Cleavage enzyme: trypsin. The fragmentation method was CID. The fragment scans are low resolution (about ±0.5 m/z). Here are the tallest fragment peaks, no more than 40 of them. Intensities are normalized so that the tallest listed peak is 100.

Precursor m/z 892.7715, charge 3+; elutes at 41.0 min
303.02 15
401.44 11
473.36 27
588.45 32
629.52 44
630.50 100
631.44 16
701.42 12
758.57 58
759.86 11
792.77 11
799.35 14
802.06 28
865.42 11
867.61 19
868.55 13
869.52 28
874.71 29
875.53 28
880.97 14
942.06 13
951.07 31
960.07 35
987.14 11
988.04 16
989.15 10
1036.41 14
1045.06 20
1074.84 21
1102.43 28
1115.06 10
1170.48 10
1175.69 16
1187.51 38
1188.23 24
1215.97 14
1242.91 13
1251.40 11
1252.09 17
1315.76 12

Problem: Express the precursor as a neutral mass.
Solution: From (m/z − 1.00728) × 3 we get 2675.293 Da.

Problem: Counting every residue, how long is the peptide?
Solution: 27 residues in total.

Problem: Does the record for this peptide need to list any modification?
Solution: No modifications to list.

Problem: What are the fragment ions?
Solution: y3 +GAR = 303.02; y5 +GL = 473.36; y6 +D = 588.45; y7 +L = 701.42; y8 +G = 758.57; y12 = 1175.69; b8 = 799.35; b13 = 1315.76; b16 2+ +GET = 802.06; b19 2+ +STQ = 960.07; b21 2+ +GL = 1045.06; b22 2+ +D = 1102.43; b24 2+ +GL = 1187.51; b25 2+ +G = 1215.97; y9-NH3 = 869.52; y20-H2O 2+ = 987.14; b19-H2O 2+ = 951.07; b26-H2O 2+ = 1242.91; y11 or y22 2+ = 1074.84

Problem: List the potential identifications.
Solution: VDKGQASIMNAAEGETSTQGLDGLGAR
Confidence in the match: near certain

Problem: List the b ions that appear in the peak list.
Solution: b8, b13, b16, b19, b21, b22, b24 and b25.

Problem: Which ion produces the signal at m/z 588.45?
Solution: m/z 588.45, ion y6, the last 6 residues (DGLGAR), charge 1+.

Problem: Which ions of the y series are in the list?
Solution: y3, y5, y6, y7, y8 and y12.

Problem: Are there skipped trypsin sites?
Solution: The chain stayed uncut after K3, which makes 1.